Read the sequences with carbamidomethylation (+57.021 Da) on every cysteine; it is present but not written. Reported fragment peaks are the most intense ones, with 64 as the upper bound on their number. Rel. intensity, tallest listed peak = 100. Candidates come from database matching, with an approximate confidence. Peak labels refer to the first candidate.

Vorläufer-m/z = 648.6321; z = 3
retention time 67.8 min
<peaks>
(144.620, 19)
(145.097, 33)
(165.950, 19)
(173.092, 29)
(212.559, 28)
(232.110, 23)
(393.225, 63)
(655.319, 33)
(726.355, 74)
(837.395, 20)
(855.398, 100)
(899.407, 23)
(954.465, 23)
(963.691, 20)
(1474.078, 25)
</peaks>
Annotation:
a2	145.097
b2	173.092
y3	393.225
y5	655.319
y6	726.355
y7-H2O	837.395
y7	855.398
y8	954.465
Sequence: TASKTDPECVEAFDFAR (prob. 90%)
Modifications: only the fixed ones
Molecular formula: C83H126N22O30S
Calculated monoisotopic mass: 1942.8731 Da
Intensity explained: 70%
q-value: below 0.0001
Precursor neutral mass: 1942.874 Da

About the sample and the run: This sample is of Microbacterium sp. origin. Recorded for this sample: strain: Viu2A. Cleaved with trypsin. Spectra from Q Exactive HF.